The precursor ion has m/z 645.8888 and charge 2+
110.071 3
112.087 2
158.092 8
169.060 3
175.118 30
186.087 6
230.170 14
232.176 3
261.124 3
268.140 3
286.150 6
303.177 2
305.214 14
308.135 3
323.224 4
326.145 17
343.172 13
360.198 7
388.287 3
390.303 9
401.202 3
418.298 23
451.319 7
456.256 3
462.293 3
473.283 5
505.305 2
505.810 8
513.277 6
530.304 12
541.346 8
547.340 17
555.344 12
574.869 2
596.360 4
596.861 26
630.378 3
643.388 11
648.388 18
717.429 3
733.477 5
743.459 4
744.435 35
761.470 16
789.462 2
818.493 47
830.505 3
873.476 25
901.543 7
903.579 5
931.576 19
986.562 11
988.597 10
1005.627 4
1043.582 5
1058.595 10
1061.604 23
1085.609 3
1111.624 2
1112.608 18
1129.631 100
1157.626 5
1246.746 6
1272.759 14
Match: [TMTpro]-LETLGIGQR 99%
Chemical formula: C50[13C]7H100N14[15N]2O17 | Theoretical neutral mass: 1289.7628 Da | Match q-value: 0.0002 | Protein's organism: Mus musculus | Neutral mass: 1289.763 Da
Fragment ions:
| m/z | ion |
|---|---|
| 112.087 | Imm-R-NH3 |
| 158.092 | y1-NH3 |
| 175.118 | y1 |
| 186.087 | internal-GQ |
| 286.150 | y2-NH3 |
| 303.177 | y2 |
| 305.214 | cleaved tag |
| 343.172 | y3-NH3 |
| 360.198 | y3 |
| 390.303 | a1 |
| 401.202 | internal-ETLG |
| 418.298 | b1 |
| 456.256 | y4-NH3 |
| 473.283 | y4 |
| 513.277 | y5-NH3 |
| 530.304 | y5 |
| 547.340 | b2 |
| 630.378 | b3-H2O |
| 643.388 | y6 |
| 648.388 | b3 |
| 733.477 | a4 |
| 743.459 | b4-H2O |
| 744.435 | y7 |
| 761.470 | b4 |
| 818.493 | b5 |
| 873.476 | y8 |
| 903.579 | a6 |
| 931.576 | b6 |
| 988.597 | b7 |

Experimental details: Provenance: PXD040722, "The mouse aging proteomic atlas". Source species: Mus musculus. Sample details: strain: C57BL/6J; genotype: wild type; mixed in run: ages 6, 15, 24 and 30 months. Protease used: trypsin. The instrument in this experiment was Orbitrap Fusion Lumos.